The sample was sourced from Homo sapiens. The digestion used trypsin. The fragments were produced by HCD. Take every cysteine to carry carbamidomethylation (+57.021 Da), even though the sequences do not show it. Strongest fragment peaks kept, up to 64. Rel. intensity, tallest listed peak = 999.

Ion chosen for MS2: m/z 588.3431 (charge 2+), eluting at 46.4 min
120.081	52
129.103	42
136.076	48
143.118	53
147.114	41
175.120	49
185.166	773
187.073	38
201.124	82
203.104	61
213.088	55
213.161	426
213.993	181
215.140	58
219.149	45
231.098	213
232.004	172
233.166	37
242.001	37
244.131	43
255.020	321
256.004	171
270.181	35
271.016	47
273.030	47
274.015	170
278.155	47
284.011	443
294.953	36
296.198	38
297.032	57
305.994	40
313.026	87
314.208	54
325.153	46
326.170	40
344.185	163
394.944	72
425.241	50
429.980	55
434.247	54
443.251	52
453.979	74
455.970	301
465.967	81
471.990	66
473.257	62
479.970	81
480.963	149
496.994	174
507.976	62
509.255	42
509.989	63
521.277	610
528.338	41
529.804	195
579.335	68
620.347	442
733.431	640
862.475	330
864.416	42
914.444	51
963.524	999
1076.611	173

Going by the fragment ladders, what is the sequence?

The precursor at m/z 588.3431 with charge 2+ has a neutral mass of 1174.672 Da.

y series from the C-terminal end, starting value H2O + H+ (19.018):
y1 175.120: +156.102 = R
y3 434.247: +259.127 = a gap that fits K + M (order open)
y4 521.277: +87.030 = S
y5 620.347: +99.070 = V
y6 733.431: +113.084 = L/I
y7 862.475: +129.044 = E
y8 963.524: +101.049 = T
y9 1076.611: +113.087 = L/I
Remaining mass between the last y ion and MH+: 99.07 = V

The b-ion series, read from the N-terminus, with a start of 1.007 (one proton):
b2 213.161: +212.154 = a gap that fits L/I + V (order open)
b3 314.208: +101.047 = T
b4 443.251: +129.043 = E

The steps fix VLTELVS[259.127]R, where a mass stands for residues that they leave open. Leu and Ile weigh the same, so both are written L.

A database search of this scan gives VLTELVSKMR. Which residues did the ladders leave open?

- KM: calculated 259.135, observed 259.127
Whole peptide: calculated 1174.674 Da, measured 1174.672.

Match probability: 90%
Peak assignments: 175.12 = y1 | 185.17 = a2 | 203.10 = TE-CO internal | 213.09 = TE-H2O internal | 213.16 = b2 | 231.10 = TE internal | 296.20 = b3-H2O | 314.21 = b3 | 425.24 = b4-H2O | 434.25 = y3 | 443.25 = b4 | 473.26 = y8-H2O^2 | 521.28 = y4 | 529.80 = y9-H2O^2 | 579.34 = parent-H2O^2 | 620.35 = y5 | 733.43 = y6 | 862.48 = y7 | 963.52 = y8 | 1076.61 = y9